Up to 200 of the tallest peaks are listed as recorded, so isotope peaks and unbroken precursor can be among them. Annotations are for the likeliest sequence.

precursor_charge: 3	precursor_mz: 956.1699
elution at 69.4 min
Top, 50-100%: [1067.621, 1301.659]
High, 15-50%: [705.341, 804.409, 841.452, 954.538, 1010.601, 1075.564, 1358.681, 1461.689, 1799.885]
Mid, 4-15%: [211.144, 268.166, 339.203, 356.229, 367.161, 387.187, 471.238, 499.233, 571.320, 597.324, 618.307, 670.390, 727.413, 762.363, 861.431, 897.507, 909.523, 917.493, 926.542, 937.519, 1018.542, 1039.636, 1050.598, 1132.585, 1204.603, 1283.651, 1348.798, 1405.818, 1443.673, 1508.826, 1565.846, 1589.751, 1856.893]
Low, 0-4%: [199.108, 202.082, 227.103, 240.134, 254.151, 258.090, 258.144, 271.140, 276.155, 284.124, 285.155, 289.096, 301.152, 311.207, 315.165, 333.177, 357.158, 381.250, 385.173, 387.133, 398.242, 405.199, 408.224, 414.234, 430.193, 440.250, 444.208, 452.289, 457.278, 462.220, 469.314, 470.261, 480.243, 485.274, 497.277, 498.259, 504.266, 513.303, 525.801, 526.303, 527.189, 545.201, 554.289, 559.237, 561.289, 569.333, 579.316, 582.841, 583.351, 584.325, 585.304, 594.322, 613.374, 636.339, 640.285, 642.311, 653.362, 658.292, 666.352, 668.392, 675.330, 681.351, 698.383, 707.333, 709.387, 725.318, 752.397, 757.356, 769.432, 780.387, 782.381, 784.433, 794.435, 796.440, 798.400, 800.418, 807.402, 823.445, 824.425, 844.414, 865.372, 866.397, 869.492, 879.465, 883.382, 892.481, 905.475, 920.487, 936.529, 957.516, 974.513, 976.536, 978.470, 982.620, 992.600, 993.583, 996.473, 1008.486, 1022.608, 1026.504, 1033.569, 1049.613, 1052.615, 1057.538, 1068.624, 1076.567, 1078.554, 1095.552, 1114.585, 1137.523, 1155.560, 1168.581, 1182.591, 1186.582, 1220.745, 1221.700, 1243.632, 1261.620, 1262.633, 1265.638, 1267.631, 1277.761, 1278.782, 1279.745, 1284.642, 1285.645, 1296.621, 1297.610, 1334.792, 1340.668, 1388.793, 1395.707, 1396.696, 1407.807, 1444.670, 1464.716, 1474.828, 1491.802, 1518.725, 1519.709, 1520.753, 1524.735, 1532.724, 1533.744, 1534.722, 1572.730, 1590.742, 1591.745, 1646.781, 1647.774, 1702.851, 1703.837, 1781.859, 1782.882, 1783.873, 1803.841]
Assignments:
ion	m/z
y2 +EK	276.155
y3 +E	405.199
y4 +V	504.266
y5 +N	618.307
y6 +S	705.341
y7 +V	804.409
y8 +I	917.493
y9 +T	1018.542
y10 +G	1075.564
y11 +E	1204.603
y12 +P	1301.659
y13 +C(cam)	1461.689
y14 +A	1532.724
y15 +G	1589.751
y17 +PL	1799.885
b4	457.278
b5 +N	571.320
b6 +V	670.390
b7 +G	727.413
b8 +N	841.452
b9 +I	954.538
b10 +L	1067.621
b11²⁺ +P	582.841
b12 +L	1277.761
b14 +GA	1405.818
b15 +C(cam)	1565.846
y2-H2O	258.144
y3-H2O	387.187
y12-H2O	1283.651
y13-H2O	1443.673
y15-NH3	1572.730
y17-H2O	1781.859
b2-NH3	240.134
b4-NH3	440.250
b5-NH3	554.289
b6-NH3	653.362
b8-H2O	823.445
b8-NH3	824.425
b9-H2O	936.529
b9-NH3	937.519
b10-H2O	1049.613
b10-NH3	1050.598
b10-NH3²⁺	525.801
b14-NH3	1388.793
a9	926.542
int. PE-CO	199.108
int. SN	202.082
int. LP	211.144
int. PE	227.103
int. C(cam)P	258.090
int. PLG	268.166
int. NVG	271.140
int. PEG	284.124
int. GNI	285.155
int. GAC(cam)	289.096
int. VSN	301.152
int. SLN	315.165
int. PLGA	339.203
int. LPLG	381.250
int. PEGT	385.173
int. C(cam)PE	387.133
int. GNIL	398.242
int. SLNV	414.234
int. SNVE	430.193
int. PEGTI	498.259
int. PLGAC(cam)	499.233
int. PEGTIV	597.324
b10 M+1	1068.624
y10 M+1	1076.567
y13-H2O M+1	1444.670
y15 M+1	1590.742
Possible sequences:
1. (cam)-KASLNVGNILPLGAC(cam)PEGTIVSNVEEK (low, 60%)
2. K(cam)ASLNVGNILPLGAC(cam)PEGTIVSNVEEK (very low, 15%)
Observed mass: 2865.488 Da

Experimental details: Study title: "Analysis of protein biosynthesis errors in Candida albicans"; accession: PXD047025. The analysed material came from Candida albicans. Enzymatic digestion was performed using trypsin. The instrument used was Q Exactive.